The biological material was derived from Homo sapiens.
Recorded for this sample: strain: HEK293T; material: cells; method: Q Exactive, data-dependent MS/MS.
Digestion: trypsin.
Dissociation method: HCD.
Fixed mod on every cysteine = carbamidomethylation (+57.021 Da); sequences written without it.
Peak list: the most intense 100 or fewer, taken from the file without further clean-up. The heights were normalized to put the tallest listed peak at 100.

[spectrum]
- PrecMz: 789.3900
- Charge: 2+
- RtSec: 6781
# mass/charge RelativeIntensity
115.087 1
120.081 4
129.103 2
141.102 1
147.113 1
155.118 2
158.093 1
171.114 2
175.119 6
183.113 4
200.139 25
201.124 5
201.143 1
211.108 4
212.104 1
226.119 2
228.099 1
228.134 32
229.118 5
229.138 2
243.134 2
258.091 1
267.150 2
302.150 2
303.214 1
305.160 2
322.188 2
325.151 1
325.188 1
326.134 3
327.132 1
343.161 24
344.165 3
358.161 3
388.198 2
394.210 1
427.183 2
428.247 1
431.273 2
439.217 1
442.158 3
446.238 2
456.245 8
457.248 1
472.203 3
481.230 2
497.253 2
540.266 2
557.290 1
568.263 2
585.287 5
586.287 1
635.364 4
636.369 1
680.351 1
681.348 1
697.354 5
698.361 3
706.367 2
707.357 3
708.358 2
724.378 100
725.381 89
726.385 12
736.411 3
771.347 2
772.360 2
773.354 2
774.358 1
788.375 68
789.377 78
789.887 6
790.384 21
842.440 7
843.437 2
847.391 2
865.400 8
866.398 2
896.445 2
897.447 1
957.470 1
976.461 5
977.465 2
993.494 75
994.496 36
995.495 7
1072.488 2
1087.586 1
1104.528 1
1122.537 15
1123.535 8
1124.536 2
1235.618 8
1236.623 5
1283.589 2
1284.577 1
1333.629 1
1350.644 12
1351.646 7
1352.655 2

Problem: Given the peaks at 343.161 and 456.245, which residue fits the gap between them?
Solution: Spacing 113.084 -> leucine or isoleucine (L/I), residue mass 113.084.

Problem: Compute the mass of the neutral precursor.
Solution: A neutral mass of 1576.765 Da follows from (m/z − 1.00728) × 2.

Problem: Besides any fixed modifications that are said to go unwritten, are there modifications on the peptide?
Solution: No reportable modification.

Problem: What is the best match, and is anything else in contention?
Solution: NLDLEPCTGFQRK (confidence 0.99)

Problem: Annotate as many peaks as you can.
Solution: 120.08 [Imm-F] | 129.10 [y1-18] | 147.11 [y1] | 200.14 [a2] | 201.12 [internal LD-28] | 201.14 [a2 13C] | 211.11 [b2-17] | 228.13 [b2] | 229.12 [internal LD] | 229.14 [b2 13C] | 243.13 [internal LE] | 258.09 [internal PC] | 303.21 [y2] | 325.15 [b3-18] | 326.13 [b3-17] | 343.16 [b3] | 344.17 [b3 13C] | 358.16 [internal DLE] | 428.25 [a4] | 431.27 [y3] | 439.22 [b4-17] | 456.25 [b4] | 457.25 [b4 13C] | 497.25 [y8(2+)] | 557.29 [a5] | 568.26 [b5-17] | 585.29 [b5] | 586.29 [b5 13C] | 635.36 [y5] | 636.37 [y5 13C] | 736.41 [y6] | 896.45 [y7] | 897.45 [y7 13C] | 976.46 [y8-17] | 977.47 [y8-17 13C] | 993.49 [y8] | 994.50 [y8 13C] | 995.50 [y8 13C2] | 1104.53 [y9-18] | 1122.54 [y9] | 1123.54 [y9 13C] | 1124.54 [y9 13C2] | 1235.62 [y10] | 1236.62 [y10 13C] | 1333.63 [y11-17] | 1350.64 [y11] | 1351.65 [y11 13C] | 1352.66 [y11 13C2]

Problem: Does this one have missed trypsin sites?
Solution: Missed sites: 1, after R12.

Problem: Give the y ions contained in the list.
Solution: y1, y2, y3, y5, y6, y7, y8, y9, y10 and y11.

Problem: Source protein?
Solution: Poly(A)-specific ribonuclease PARN (PARN, O95453), residues 199 to 211.